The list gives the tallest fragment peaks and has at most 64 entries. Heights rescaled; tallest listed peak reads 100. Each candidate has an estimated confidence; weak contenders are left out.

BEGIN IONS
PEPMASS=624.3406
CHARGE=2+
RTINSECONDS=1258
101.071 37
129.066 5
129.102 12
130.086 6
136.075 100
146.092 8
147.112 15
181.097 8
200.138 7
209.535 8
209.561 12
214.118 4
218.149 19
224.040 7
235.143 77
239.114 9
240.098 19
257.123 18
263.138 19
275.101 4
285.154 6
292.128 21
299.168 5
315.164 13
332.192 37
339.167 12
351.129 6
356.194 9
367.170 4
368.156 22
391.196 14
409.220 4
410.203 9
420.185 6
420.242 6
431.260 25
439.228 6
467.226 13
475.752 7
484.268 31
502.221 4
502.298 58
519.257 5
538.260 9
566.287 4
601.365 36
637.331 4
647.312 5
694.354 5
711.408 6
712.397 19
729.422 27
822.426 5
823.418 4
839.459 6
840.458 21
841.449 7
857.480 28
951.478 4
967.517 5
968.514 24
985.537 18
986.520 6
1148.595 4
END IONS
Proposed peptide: VYQQQVAVNAK [99%]
Chemical formula: C55H90N16O17
Calculated mass: 1246.6670 Da
Precursor mass error: -0.3 ppm
Residues whose order the peaks leave open: none
Fragment ions:
immonium Y	136.075
a2	235.143
y5	502.298
y3	332.192
immonium Q	101.071
y6	601.365
y8	857.480
y7	729.422
y4	431.260
y9-NH3	968.514
y8-NH3	840.458
YQ internal	292.128
y7-NH3	712.397
b2	263.138
y2	218.149
y9	985.537
QQ internal	257.123
y1	147.112
b3	391.196
y3-NH3	315.164
y1-H2O	129.102
QQV internal	356.194
y2-H2O	200.138
y1-NH3	130.086
AVN internal	285.154
YQQ internal	420.185
b4	519.257
b5	647.312
QVA internal	299.168
VN internal	214.118
y10-NH3++	566.287
y10	1148.595

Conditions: Protease: trypsin. Data acquired on Q Exactive HF.